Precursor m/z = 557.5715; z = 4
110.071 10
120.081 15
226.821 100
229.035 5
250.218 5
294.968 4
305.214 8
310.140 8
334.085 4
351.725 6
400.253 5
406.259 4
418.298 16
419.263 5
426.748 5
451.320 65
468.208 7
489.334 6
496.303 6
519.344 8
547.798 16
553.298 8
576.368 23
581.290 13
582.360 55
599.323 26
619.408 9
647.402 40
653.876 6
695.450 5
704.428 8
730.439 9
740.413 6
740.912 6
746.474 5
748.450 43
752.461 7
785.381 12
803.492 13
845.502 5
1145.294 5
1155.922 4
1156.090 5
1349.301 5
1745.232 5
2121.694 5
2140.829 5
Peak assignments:
120.081 → imm. F
305.214 → whole tag
310.140 → PPD internal
418.298 → b1
451.320 → y1
468.208 → PPDTG internal
519.344 → b2
576.368 → b3
581.290 → PPDTGI internal
582.360 → y2
619.408 → a4
647.402 → b4
695.450 → y3
730.439 → b5-H2O
740.413 → y11^2
740.912 → y11^2+i
748.450 → b5
752.461 → y4
845.502 → b6
Candidates, best first:
1) (tmtpro)-LTGATPPDTGIFGIMK(tmtpro): 99%
Mods: a TMTpro tag on the N-terminus and a TMTpro tag on K16 | Backbone bonds with an ion: 10 of 15 | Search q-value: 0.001 | Precursor neutral mass: 2226.257 Da | Order not shown by the fragments: P7-F12

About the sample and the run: Digestion protease: trypsin. Data acquired on Orbitrap Fusion Lumos.